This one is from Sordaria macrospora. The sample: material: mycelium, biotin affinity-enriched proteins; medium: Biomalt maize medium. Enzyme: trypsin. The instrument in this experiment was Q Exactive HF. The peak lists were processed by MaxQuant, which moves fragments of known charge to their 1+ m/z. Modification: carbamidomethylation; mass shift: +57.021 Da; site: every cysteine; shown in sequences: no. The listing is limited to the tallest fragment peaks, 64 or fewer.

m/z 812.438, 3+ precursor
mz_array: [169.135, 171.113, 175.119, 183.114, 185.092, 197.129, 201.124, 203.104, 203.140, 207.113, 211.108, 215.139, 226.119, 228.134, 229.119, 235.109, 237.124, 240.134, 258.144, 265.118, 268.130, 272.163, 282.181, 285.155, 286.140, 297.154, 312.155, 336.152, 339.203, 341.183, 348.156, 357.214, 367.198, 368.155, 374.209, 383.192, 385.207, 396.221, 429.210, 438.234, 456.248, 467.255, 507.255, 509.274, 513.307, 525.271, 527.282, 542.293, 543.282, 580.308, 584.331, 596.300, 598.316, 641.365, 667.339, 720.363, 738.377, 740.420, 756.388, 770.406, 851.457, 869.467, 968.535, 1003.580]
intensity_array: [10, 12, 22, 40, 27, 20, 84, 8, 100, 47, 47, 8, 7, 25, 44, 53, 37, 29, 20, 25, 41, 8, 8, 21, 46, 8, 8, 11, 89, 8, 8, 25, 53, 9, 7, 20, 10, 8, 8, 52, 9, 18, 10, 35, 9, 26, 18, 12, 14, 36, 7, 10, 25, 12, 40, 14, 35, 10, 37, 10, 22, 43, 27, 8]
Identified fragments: y2 +AL = 203.140 | y4 +TY = 467.255 | b2 +EV = 229.119 | b3 +G = 286.140 | b4 +V = 385.207 | b5 +A = 456.248 | b6 +A = 527.282 | b7 +A = 598.316 | b9 +SA = 756.388 | b10 +L = 869.467 | b11 +V = 968.535 | b2-18 = 211.108 | b3-18 = 268.130 | b4-18 = 367.198 | b5-18 = 438.234 | b6-18 = 509.274 | b7-18 = 580.308 | b8-18 = 667.339 | b9-18 = 738.377 | b10-18 = 851.457 | a2 = 201.124 | a3 = 258.144 | a4 = 357.214 | internal VA = 171.113 | internal TT-18 = 185.092 | internal IT-18 = 197.129 | internal TT = 203.104 | internal YA-28 = 207.113 | internal IT = 215.139 | internal NL = 228.134 | internal YA = 235.109 | internal TY-28 = 237.124 | internal TY = 265.118 | internal LGN = 285.155 | internal TYA = 336.152
Sequence: EVGVAAASALVSGLGNLGSITTTYAL (prob. 85%)
Modified residues: none; Formula: C107H179N27O37; Theoretical neutral mass: 2434.2955 Da; Matched intensity: 72%; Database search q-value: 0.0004; From protein: Major facilitator superfamily (MFS) profile domain-containing protein (SMACR_08346, A0A8S8ZNA1); Location: 444-469; Protein's organism: Sordaria macrospora; Peptide ends: one end was not made by the enzyme; Order not fixed by the main ion series: E1-V2, S8-A9, S12-T22, T23-Y24, A25-L26